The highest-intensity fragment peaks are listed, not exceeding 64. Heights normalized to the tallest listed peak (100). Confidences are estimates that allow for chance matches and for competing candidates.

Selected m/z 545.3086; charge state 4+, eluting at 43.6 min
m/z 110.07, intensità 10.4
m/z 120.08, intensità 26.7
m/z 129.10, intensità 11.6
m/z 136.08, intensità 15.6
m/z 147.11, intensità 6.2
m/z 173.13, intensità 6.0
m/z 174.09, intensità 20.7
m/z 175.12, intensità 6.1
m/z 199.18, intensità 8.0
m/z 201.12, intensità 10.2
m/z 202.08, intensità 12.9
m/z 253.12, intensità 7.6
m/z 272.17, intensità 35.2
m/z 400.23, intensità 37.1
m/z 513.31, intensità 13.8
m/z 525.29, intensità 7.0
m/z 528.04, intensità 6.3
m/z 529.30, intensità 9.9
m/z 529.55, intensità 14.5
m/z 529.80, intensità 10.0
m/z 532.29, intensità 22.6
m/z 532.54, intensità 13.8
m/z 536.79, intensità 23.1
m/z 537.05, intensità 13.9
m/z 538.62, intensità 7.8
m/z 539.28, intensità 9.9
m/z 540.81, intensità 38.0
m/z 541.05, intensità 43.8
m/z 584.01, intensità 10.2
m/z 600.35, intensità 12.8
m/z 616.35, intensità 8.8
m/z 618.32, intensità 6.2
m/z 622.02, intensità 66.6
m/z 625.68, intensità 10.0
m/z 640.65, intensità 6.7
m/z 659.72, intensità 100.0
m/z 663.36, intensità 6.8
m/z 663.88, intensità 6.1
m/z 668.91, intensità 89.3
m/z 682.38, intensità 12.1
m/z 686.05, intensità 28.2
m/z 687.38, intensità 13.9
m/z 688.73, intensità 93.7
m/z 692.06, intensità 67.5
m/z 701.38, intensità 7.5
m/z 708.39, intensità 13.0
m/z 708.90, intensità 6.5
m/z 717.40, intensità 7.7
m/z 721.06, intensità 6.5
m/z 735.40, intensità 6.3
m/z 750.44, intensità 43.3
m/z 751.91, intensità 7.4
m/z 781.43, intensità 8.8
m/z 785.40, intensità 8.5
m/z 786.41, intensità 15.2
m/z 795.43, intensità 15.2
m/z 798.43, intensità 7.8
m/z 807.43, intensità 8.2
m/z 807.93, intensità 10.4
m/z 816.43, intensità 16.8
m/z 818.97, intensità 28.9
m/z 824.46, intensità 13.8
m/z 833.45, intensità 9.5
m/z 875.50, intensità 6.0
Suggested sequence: NSLNIHYPLRVALSSIQPR, secure, 99%
PTMs: none | Monoisotopic mass: 2177.2069 Da | Error: -0.7 ppm | Explained intensity: 59% | Bond coverage: 13 of 18 | Measured neutral mass: 2177.205 Da | Stretches of unproven order: P8-L13
Peak annotations: 110.07: Imm-H | 136.08: Imm-Y | 173.13: internal-SL-CO | 174.09: a2 | 175.12: y1 | 201.12: internal-SL | 202.08: b2 | 272.17: y2 | 400.23: y3 | 513.31: y4 | 540.81: prec-H2O^4+ | 541.05: prec-NH3^4+ | 584.01: y15^3+ | 600.35: y5 | 622.02: y16^3+ | 659.72: y17^3+ | 668.91: y12^2+ | 687.38: y6 | 688.73: y18^3+ | 750.44: y13^2+ | 781.43: b14-NH3^2+ | 818.97: y14^2+ | 833.45: b15^2+ | 875.50: y15^2+

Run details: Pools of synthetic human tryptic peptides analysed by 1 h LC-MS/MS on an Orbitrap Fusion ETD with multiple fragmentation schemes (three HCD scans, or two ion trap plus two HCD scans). Sample conditions: run type: standard. Fragmentation method: HCD. These are synthetic peptides, not a digest.